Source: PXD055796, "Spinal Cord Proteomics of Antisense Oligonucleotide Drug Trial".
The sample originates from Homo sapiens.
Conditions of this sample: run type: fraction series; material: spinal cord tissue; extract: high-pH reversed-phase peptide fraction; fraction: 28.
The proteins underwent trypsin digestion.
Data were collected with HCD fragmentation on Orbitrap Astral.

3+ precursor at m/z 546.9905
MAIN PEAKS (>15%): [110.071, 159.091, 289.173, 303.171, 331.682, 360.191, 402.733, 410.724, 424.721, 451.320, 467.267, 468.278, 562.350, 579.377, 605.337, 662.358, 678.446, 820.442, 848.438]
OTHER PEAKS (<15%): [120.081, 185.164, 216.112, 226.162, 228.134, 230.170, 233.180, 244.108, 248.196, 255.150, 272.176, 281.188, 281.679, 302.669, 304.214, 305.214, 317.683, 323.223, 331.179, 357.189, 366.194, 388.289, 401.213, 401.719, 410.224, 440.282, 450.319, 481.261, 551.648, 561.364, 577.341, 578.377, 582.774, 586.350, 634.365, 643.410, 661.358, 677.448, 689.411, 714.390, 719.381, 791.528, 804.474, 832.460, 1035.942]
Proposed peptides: {"[TMTpro]-YHGWIVQK[TMTpro]": 0.99}
Modified residues: a TMTpro tag on the N-terminus and a TMTpro tag on K8
Elemental formula: C66[13C]14H121N15[15N]4O17
Intensity explained: 70%
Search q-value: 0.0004
Matched peaks:
mz,ion
331.682,b3++
159.091,Imm-W
424.721,b4++
662.358,b3
678.446,y3
451.320,y1
303.171,b2++
468.278,b1
579.377,y2
110.071,Imm-H
562.350,y2-NH3
605.337,b2
820.442,a4
848.438,b4
244.108,internal-GW
305.214,intact tag
481.261,b5++
440.282,a1
577.341,a2
791.528,y4
561.364,y2-H2O
216.112,internal-GW-CO
226.162,y1++
281.679,y2-NH3++
634.365,a3
357.189,internal-GWI
228.134,internal-VQ
586.350,y7++